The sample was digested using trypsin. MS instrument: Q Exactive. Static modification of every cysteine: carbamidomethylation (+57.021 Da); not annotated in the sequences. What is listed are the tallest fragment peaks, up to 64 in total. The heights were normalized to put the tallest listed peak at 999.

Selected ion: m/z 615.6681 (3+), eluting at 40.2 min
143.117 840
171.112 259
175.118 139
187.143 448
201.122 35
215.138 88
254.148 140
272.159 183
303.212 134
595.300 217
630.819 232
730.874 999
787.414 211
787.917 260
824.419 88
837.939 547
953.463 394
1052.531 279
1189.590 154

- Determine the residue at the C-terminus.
  That is arginine (R).

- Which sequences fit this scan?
  GITISIAHVEYQTEKR
Probability: 99%

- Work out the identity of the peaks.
  143.117 -> a2, 171.112 -> b2, 175.118 -> y1, 187.143 -> int IT-CO, 201.122 -> int IS, 215.138 -> int IT, 254.148 -> b3-H2O, 272.159 -> b3, 303.212 -> y2, 595.300 -> y9++, 630.819 -> y10++, 730.874 -> y12++, 787.414 -> y13++, 787.917 -> y13++ iso1, 824.419 -> y6, 837.939 -> y14++, 953.463 -> y7, 1052.531 -> y8, 1189.590 -> y9